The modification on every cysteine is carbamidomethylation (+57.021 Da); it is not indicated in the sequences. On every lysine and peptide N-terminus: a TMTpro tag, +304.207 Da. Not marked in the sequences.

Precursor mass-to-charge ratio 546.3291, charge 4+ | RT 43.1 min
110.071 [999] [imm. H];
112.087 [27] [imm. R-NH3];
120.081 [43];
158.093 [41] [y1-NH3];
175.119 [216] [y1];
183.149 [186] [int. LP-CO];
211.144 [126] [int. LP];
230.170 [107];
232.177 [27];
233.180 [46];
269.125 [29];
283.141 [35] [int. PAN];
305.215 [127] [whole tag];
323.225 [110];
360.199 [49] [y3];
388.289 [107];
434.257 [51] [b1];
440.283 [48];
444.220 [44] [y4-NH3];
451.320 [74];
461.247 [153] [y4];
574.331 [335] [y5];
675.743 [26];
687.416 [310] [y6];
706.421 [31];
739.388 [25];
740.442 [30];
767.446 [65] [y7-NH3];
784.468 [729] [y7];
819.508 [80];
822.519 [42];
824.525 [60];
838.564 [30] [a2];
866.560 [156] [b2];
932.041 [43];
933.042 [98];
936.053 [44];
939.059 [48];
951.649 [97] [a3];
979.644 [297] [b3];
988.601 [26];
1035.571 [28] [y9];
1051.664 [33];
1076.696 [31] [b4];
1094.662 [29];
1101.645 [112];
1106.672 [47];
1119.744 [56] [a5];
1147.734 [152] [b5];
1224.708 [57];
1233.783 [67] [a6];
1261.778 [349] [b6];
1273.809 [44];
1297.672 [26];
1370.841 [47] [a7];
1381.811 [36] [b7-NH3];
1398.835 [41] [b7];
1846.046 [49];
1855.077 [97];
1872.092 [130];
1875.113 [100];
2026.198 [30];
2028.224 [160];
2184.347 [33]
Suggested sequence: EKLPANHPLLTGQR (prob. 0.99)
Modified residues: only the fixed ones
Intensity explained: 70%
Species: Rattus norvegicus
Observed mass: 2181.287 Da
Termini: one end was not made by the enzyme
Residues the ladder does not order: G12-Q13

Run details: The specimen is from Rattus norvegicus. Conditions of this sample: material: hippocampus; time: young adult (8 weeks old at start); tmt mix: ethanol gavage and water gavage rats; fraction: 11. The protease here was trypsin. The peptides were measured on Q Exactive HF.